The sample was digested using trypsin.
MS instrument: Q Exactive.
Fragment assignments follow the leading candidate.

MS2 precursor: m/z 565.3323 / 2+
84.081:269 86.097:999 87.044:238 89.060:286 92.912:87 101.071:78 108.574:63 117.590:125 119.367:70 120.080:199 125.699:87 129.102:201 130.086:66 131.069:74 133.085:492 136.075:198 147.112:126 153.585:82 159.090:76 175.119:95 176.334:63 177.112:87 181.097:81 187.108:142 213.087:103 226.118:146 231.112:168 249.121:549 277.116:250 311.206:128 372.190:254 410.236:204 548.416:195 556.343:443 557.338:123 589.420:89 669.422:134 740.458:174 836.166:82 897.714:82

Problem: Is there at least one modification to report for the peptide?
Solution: No modification to report.

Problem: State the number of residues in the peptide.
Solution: Length: 11 residues.

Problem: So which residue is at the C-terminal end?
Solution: K, lysine.

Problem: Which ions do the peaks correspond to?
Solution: {"y1 +K": 147.112, "y6": 556.343, "y7 +L": 669.422, "y8 +A": 740.458, "b2 +EF": 277.116, "y1-H2O": 129.102, "y1-NH3": 130.086, "b3-H2O": 372.190, "a2": 249.121, "int(PAG)": 226.118, "int(PAGIA)": 410.236, "imm K-NH3": 84.081, "imm L/I": 86.097, "imm F": 120.080}

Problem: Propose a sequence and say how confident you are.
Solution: EFLALPAGIAK
Confidence: 99%

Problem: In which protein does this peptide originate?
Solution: Plasmid stabilization system protein (NITMOv2_1736, A0A0K2GB09), residues 14 to 24.

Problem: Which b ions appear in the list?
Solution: b2.

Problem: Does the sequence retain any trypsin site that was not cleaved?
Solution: No missed cleavages.